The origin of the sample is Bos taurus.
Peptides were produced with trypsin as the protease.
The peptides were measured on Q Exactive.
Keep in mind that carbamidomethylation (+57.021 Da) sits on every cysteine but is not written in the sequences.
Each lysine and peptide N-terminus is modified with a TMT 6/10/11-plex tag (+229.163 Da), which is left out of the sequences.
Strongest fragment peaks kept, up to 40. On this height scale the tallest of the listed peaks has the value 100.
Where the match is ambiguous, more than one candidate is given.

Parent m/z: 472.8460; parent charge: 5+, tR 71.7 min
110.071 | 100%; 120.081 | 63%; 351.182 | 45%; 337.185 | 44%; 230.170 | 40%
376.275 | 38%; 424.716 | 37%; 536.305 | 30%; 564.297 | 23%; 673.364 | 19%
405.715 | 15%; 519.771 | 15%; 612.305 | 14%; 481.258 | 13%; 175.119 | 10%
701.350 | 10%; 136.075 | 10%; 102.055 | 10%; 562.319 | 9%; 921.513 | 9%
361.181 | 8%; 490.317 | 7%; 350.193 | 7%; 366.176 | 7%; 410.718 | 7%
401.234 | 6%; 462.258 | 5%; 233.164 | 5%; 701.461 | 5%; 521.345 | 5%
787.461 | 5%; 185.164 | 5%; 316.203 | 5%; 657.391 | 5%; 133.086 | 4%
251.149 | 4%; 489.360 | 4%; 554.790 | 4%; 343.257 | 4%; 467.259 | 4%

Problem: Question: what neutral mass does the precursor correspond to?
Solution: In daltons, 2359.194, from (m/z − 1.00728) × 5.

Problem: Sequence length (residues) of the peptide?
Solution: A total of 15 residues.

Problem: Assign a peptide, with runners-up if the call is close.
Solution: GNYHFLFDVDLHHCK
P(correct): 0.99

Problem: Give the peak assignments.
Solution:
y1: 376.275
y2: 536.305
y3: 673.364
y3++: 337.185
y4++: 405.715
y5++: 462.258
y6++: 519.771
b2: 401.234
b3: 564.297
b4: 701.350
b4++: 351.182
b5++: 424.716
b6++: 481.258
b7++: 554.790
b8++: 612.305
int. LH: 251.149
int. DLH: 366.176
immonium H: 110.071
immonium F: 120.081
immonium Y: 136.075
cleaved tag: 230.170

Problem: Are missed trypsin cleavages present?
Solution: Missed sites: 0.

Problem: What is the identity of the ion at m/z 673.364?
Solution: m/z 673.364 is assigned as y3, that is, the last 3 residues (HCK), charge 1+.

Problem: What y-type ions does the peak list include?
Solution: y1, y2, y3, y4, y5 and y6.